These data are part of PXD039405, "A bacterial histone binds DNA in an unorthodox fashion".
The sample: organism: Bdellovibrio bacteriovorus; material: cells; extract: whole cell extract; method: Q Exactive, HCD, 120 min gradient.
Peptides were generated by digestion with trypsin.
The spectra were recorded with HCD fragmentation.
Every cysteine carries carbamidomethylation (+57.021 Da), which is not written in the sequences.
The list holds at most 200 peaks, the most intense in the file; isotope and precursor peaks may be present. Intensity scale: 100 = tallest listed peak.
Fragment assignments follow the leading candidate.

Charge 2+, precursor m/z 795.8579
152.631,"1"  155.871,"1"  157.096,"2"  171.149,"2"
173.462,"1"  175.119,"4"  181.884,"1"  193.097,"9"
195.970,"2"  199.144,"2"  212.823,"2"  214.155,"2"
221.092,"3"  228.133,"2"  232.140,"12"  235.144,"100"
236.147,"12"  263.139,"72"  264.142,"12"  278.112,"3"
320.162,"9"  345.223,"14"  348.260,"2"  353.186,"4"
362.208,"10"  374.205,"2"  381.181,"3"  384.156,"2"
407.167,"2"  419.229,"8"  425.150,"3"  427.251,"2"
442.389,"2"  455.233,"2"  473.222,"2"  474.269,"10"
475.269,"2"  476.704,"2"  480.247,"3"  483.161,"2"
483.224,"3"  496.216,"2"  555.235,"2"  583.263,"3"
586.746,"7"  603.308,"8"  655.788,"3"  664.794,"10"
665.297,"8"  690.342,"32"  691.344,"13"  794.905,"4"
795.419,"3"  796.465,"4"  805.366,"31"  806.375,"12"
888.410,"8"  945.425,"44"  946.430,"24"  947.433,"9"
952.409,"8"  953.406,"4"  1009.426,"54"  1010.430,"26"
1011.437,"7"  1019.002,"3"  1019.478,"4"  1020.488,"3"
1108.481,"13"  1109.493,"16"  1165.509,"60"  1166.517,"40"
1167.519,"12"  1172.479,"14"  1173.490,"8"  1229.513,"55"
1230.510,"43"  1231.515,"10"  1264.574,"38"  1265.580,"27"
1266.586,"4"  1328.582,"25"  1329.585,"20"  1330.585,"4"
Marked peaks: 157.096 [int. VG] | 171.149 [int. VV-CO] | 175.119 [y1] | 193.097 [int. GY-CO] | 199.144 [int. VV] | 221.092 [int. GY] | 232.140 [y2] | 235.144 [a2] | 236.147 [a2 iso1] | 263.139 [b2] | 264.142 [b2 iso1] | 278.112 [int. GYG] | 320.162 [int. VGY] | 345.223 [y3] | 362.208 [b3] | 419.229 [b4] | 425.150 [int. GYGM[+15.9949]] | 474.269 [y4] | 475.269 [y4 iso1] | 476.704 [y8^2] | 496.216 [y9-H2O^2] | 586.746 [y10^2] | 603.308 [y5] | 655.788 [y12-H2O^2] | 664.794 [y12^2] | 665.297 [y12^2 iso1] | 690.342 [y6] | 691.344 [y6 iso1] | 805.366 [y7] | 806.375 [y7 iso1] | 888.410 [y8-CH4SO] | 945.425 [y9-CH4SO] | 946.430 [y9-CH4SO iso1] | 947.433 [y9-CH4SO iso2] | 952.409 [y8] | 953.406 [y8 iso1] | 1009.426 [y9] | 1010.430 [y9 iso1] | 1011.437 [y9 iso2] | 1165.509 [y11-CH4SO] | 1166.517 [y11-CH4SO iso1] | 1167.519 [y11-CH4SO iso2] | 1172.479 [y10] | 1173.490 [y10 iso1] | 1229.513 [y11] | 1230.510 [y11 iso1] | 1231.515 [y11 iso2] | 1264.574 [y12-CH4SO] | 1265.580 [y12-CH4SO iso1] | 1266.586 [y12-CH4SO iso2] | 1328.582 [y12] | 1329.585 [y12 iso1] | 1330.585 [y12 iso2]
Potential peptides:
  YVVGYGM[+15.9949]DSEELGR (85%)
  YVVGYGM[+15.9949]DSEEIGR (10%)
I/L variants: identical fragment masses.
Molecular formula: C68H103N17O25S
Error: -1.2 ppm
Intensity explained: 91%
Bond coverage: 12 of 13
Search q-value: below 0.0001
Precursor neutral mass: 1589.701 Da
Residues the ladder does not order: Y1-V2